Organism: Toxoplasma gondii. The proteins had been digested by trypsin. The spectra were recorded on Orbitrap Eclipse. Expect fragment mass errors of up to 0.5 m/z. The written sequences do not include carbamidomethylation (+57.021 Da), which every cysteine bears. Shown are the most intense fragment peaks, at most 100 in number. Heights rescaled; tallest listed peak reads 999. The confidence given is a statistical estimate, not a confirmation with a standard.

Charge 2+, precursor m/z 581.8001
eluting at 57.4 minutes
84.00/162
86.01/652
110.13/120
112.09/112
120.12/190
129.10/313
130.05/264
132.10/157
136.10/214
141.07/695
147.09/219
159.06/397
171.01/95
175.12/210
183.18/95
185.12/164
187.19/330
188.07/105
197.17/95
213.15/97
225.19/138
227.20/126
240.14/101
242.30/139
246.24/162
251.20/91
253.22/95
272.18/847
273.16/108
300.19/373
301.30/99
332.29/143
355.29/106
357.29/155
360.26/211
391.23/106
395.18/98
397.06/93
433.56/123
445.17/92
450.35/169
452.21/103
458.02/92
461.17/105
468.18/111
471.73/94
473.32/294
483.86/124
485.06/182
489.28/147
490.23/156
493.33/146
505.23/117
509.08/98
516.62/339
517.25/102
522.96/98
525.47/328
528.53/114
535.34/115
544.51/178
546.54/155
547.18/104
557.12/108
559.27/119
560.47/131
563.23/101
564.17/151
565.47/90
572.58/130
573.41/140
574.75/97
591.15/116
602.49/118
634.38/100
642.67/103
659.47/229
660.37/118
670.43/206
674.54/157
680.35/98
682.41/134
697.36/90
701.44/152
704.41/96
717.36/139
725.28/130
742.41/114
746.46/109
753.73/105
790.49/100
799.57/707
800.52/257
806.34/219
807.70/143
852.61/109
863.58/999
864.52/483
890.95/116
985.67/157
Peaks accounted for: y1-H2O 129.10; y1 147.09; immonium W 159.06; y2 246.24; a2 272.18; b2 300.19; b3 357.29; y3 360.26; y4 473.32; y9²⁺ 525.47; y5 544.51; y6 659.47; y6 iso1 660.37; y7 806.34; y8 863.58; y8 iso1 864.52
Leading candidate: LWGM(ox)DALNVK - very strong
Chemical formula: C52H83N13O15S
Matched intensity: 30%
Cleavages seen: 9 of 9
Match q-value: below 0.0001
Protein: subtilisin (SUB1, S8F5S3)
Protein positions: 225-234
Protein's organism: Toxoplasma gondii
Order not shown by the fragments: none